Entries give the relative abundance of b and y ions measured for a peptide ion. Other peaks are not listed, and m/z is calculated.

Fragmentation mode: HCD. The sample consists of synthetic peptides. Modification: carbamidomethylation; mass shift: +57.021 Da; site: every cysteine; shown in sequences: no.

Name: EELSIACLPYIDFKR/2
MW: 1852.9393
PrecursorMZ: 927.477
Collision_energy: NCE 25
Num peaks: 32
175.119 6 y1
259.092 16 b2
303.214 2 y2
372.177 10 b3
450.282 11 y3
459.209 14 b4
469.758 1 y7^2+
565.309 11 y4
572.293 6 b5
606.316 2 y9^2+
641.834 7 y10^2+
643.330 7 b6
678.393 4 y5
698.376 7 y11^2+
741.892 19 y12^2+
798.434 22 y13^2+
803.360 7 b7
841.457 3 y6
862.956 3 y14^2+
916.444 7 b8
938.509 100 y7
1013.497 1 b9
1051.594 23 y8
1176.561 1 b10
1211.624 43 y9
1282.661 66 y10
1289.645 1 b11
1395.745 11 y11
1404.672 1 b12
1482.777 11 y12
1595.861 1 y13
1679.835 1 b14

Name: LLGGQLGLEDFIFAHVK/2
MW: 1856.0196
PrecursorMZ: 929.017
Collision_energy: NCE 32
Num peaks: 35
147.113 5 y1
227.175 30 b2
246.181 11 y2
284.197 11 b3
341.218 6 b4
383.240 37 y3
454.277 28 y4
469.277 34 b5
582.361 11 b6
601.346 39 y5
609.830 1 y10^2+
638.340 5 y11^2+
639.382 7 b7
694.882 6 y12^2+
714.430 14 y6
752.466 3 b8
758.912 1 y13^2+
787.422 3 y14^2+
806.430 2 b15^2+
815.933 12 y15^2+
855.964 1 b16^2+
861.498 21 y7
872.475 5 y16^2+
976.525 28 y8
996.536 2 b10
1105.568 41 y9
1143.604 8 b11
1218.652 21 y10
1256.688 2 b12
1275.673 100 y11
1388.757 38 y12
1474.794 1 b14
1516.816 3 y13
1573.837 3 y14
1630.859 14 y15

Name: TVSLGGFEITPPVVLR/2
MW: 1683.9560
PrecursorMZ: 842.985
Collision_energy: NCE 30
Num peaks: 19
175.119 11 y1
201.123 29 b2
288.155 24 b3
288.203 6 y2
387.271 7 y3
583.393 5 y5
662.351 3 b7
680.445 100 y6
742.927 4 y14^2+
781.493 76 y7
791.393 5 b8
894.577 46 y8
1005.525 4 b10
1023.620 54 y9
1170.688 21 y10
1227.710 31 y11
1284.731 54 y12
1397.815 6 y13
1484.847 14 y14

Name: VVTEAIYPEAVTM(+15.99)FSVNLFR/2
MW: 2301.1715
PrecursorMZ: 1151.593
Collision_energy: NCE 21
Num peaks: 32
175.119 4 y1
199.144 2 b2
300.192 2 b3
322.187 6 y2
429.234 3 b4
435.271 3 y3
500.271 29 b5
549.314 11 y4
613.356 54 b6
648.383 3 y5
735.415 6 y6
763.887 6 y13^2+
776.419 57 b7
845.419 12 y14^2+
873.472 1 b8
882.483 7 y7
901.961 2 y15^2+
937.479 3 y16^2+
1002.514 4 b9
1029.519 12 y8
1052.525 3 y18^2+
1073.551 5 b10
1130.566 16 y9
1172.620 6 b11
1229.635 6 y10
1273.667 2 b12
1300.672 5 y11
1429.714 2 y12
1526.767 100 y13
1567.771 1 b14
1689.830 29 y14
1802.915 4 y15